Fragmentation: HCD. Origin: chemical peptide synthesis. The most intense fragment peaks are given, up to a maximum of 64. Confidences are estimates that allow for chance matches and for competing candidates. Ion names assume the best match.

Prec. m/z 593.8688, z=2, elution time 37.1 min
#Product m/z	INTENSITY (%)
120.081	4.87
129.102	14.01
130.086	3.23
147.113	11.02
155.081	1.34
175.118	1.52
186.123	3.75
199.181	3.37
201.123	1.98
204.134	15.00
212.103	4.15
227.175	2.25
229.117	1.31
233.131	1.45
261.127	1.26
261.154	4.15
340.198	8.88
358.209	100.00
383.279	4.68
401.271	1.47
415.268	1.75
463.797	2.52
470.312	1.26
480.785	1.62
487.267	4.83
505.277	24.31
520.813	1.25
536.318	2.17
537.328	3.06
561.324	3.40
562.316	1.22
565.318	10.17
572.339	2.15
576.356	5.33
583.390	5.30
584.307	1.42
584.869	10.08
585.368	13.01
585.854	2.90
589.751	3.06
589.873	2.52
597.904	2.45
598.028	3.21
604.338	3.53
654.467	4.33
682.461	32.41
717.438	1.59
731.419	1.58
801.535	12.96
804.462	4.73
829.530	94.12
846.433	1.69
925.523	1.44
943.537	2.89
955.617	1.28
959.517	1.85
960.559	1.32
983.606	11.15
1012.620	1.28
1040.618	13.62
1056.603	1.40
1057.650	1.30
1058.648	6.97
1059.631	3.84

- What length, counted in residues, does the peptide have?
  Residues: 11.

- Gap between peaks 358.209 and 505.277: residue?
  Between the peaks lies a gap of 147.068, matching phenylalanine (F), for which the residue mass is 147.068.

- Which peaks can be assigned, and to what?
  147.113: y1
204.134: y2
261.154: y3
358.209: y4
505.277: y5
604.338: y6
717.438: y7
804.462: y8
960.559: y9
480.785: y9^2
537.328: y10^2
227.175: b2
383.279: b3
470.312: b4
583.390: b5
682.461: b6
829.530: b7
415.268: b7^2
463.797: b8^2
983.606: b9
1040.618: b10
520.813: b10^2
129.102: y1-H2O
130.086: y1-NH3
186.123: y2-H2O
340.198: y4-H2O
943.537: y9-NH3
199.181: a2
654.467: a6
801.535: a7
584.869: p-H2O^2
155.081: internal-PG
201.123: internal-SL
212.103: internal-PGG
120.081: imm F
585.368: p-H2O^2+i

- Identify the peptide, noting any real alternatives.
  LLRSLVFPGGK
P(correct): 0.99
Runners-up: none close

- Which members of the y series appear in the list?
  y1, y2, y3, y4, y5, y6, y7, y8, y9 and y10.

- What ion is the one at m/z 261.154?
  It is y3 at m/z 261.154: the last 3 residues (GGK), charge 1+.

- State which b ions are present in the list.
  b2, b3, b4, b5, b6, b7, b8, b9 and b10.

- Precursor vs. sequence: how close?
  With a calculated m/z of 593.8690, the error comes to -0.3 ppm.